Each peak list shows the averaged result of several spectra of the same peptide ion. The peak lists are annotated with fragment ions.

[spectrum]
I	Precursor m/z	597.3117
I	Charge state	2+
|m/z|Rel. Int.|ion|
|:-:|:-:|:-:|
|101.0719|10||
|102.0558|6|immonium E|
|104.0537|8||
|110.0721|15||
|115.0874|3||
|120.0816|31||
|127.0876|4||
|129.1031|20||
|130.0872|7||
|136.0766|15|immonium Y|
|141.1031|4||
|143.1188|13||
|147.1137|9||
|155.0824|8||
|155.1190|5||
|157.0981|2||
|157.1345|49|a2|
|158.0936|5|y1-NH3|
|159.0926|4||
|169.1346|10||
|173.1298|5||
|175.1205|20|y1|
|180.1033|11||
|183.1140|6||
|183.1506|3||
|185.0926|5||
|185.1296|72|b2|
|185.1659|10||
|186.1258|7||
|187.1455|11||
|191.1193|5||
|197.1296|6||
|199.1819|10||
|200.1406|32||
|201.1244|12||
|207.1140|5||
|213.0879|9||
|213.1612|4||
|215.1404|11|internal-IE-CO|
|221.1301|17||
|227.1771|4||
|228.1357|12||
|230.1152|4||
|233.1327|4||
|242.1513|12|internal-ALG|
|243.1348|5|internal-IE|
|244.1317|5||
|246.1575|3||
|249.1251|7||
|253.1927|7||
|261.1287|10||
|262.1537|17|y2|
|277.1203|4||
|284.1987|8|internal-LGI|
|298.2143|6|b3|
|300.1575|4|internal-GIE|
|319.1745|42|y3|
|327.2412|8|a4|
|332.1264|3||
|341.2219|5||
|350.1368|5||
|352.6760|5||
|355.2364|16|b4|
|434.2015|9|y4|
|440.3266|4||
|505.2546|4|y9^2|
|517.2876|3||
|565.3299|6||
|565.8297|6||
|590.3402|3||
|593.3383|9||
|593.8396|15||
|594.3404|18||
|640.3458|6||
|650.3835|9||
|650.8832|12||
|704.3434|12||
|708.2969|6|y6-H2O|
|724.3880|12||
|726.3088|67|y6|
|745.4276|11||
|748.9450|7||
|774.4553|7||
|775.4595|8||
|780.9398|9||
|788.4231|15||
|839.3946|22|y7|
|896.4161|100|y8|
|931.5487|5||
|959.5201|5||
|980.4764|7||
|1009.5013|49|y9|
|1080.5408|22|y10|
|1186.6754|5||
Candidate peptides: {"IALGIEYDGSR": "99%"}
Formula: C52H84N14O18
Intensity explained: 49%

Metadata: The specimen is from Escherichia coli. Fragment ions were generated by HCD.